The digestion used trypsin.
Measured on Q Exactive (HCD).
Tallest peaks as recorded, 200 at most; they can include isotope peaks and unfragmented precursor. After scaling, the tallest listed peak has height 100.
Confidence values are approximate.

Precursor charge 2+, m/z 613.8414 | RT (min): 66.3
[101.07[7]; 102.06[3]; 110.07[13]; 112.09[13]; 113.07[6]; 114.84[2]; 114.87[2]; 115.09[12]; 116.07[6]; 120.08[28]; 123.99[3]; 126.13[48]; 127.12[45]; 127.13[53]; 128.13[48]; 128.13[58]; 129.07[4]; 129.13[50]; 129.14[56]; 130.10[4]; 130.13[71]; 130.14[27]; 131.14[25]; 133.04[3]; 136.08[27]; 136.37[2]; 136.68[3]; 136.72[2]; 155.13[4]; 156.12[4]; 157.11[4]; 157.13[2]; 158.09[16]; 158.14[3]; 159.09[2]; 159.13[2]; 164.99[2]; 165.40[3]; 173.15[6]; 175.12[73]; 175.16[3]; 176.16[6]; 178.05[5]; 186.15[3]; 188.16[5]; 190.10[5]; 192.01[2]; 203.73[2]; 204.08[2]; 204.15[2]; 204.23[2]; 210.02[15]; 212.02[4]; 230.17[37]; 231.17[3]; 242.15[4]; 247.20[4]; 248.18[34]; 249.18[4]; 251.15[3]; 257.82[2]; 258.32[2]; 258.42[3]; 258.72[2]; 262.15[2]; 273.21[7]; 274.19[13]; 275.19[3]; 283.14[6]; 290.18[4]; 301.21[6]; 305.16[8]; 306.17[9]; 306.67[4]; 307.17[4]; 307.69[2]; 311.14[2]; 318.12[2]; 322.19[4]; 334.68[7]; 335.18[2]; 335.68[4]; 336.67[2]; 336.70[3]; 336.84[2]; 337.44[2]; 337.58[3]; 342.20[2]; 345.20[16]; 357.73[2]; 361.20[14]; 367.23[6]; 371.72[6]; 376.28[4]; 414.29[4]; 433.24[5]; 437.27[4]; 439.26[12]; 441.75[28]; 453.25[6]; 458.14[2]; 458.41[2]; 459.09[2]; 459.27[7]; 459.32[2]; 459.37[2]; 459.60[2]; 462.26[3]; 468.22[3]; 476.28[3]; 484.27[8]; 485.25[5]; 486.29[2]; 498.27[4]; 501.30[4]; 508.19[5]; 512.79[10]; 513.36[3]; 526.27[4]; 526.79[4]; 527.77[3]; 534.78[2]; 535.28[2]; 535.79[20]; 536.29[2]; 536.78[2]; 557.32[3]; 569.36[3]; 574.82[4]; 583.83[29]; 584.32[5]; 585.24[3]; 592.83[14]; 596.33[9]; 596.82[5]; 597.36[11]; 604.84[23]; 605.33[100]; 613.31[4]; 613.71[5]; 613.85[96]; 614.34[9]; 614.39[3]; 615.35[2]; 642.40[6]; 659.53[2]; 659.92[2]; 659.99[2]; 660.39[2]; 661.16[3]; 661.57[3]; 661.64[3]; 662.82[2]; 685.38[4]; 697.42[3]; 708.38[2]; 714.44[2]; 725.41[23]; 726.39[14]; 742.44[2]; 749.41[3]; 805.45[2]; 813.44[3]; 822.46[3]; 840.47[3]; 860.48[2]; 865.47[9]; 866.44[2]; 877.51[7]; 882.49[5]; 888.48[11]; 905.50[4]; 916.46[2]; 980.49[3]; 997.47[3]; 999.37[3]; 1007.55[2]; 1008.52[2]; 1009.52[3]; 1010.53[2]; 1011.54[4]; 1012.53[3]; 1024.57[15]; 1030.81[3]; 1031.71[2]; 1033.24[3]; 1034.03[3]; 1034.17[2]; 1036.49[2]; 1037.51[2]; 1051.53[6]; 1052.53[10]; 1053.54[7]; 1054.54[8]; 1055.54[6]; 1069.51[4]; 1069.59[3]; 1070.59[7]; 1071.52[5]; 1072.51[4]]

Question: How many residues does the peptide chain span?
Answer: Peptide length = 7 residues.

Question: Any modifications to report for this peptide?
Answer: Yes, specifically a TMT 6/10/11-plex tag on the N-terminus.

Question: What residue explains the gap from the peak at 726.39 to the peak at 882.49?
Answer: The two peaks differ by 156.10; this matches arginine (R), residue mass 156.10.

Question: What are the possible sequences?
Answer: [+229.1629]-DRLQYFR (fairly high)

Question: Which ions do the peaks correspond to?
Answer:
101.07	immonium Q
112.09	immonium R-NH3
120.08	immonium F
126.13	reporter ion
127.12	reporter ion
127.13	reporter ion
128.13	reporter ion
128.13	reporter ion
129.13	reporter ion
129.14	reporter ion
130.13	reporter ion
130.14	reporter ion
131.14	reporter ion
136.08	immonium Y
157.11	y1-H2O
158.09	y1-NH3
175.12	y1
230.17	cleaved tag
231.17	cleaved tag 13C
242.15	int LQ
283.14	int YF-CO
305.16	y2-NH3
311.14	int YF
322.19	y2
345.20	b1
371.72	b4²⁺
433.24	y6-NH3²⁺
441.75	y6²⁺
453.25	b5²⁺
468.22	y3-NH3
484.27	b2-NH3
485.25	y3
501.30	b2
526.79	b6²⁺
597.36	b3-NH3
604.84	precursor-H2O²⁺
605.33	precursor-NH3²⁺
613.85	precursor²⁺
714.44	a4
725.41	b4-NH3
726.39	y5
742.44	b4
865.47	y6-NH3
877.51	a5
882.49	y6
888.48	b5-NH3
905.50	b5

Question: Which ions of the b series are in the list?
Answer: b1, b2, b4, b5 and b6.